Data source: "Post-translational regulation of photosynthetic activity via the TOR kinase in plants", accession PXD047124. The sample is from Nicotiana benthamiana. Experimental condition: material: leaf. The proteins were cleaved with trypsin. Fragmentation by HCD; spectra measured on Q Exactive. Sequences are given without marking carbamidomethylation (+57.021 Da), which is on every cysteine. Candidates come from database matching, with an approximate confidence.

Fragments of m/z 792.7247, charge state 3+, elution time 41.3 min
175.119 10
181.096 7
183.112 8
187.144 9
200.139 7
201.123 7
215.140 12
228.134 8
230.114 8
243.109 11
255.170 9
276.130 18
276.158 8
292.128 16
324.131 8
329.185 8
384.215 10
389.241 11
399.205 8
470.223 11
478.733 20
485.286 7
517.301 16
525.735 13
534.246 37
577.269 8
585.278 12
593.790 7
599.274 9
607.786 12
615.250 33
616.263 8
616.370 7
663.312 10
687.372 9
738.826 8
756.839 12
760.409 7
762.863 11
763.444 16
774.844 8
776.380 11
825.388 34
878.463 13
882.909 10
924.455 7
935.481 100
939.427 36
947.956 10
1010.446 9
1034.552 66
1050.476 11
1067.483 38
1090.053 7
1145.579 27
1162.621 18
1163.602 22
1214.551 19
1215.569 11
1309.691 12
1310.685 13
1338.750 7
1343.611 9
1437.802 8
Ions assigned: 276.158 [y2 +EK], 389.241 [y3 +L], 517.301 [y4 +Q], 616.370 [y5 +V], 763.444 [y6 +F], 878.463 [y7 +D], 935.481 [y8 +G], 1034.552 [y9 +V], 1162.621 [y10 +Q], 1309.691 [y11 +F], 776.380 [y13 2+ +NQ], 292.128 [b2 +YQ], 615.250 [b5 +AHD], 825.388 [b7 +PL], 939.427 [b8 +N], 470.223 [b8 2+], 1067.483 [b9 +Q], 534.246 [b9 2+], 1214.551 [b10 +F], 607.786 [b10 2+], 1145.579 [y10-NH3], 1050.476 [b9-NH3], 525.735 [b9-NH3 2+], 599.274 [b10-NH3 2+], 663.312 [b11-NH3 2+], 200.139 [int(LN-CO)], 228.134 [int(LN)], 243.109 [int(NQ)], 324.131 [int(AHD)], 1310.685 [y11 isotope]
ID: YQAHDPLNQFQVGDFVQLEK
Probability correct: 0.99
Chemical formula: C108H158N28O33
Theoretical neutral mass: 2375.1546 Da
Measured neutral mass: 2375.152 Da
Order taken from the database: Y1-Q2, A3-D5, P6-L7, E19-K20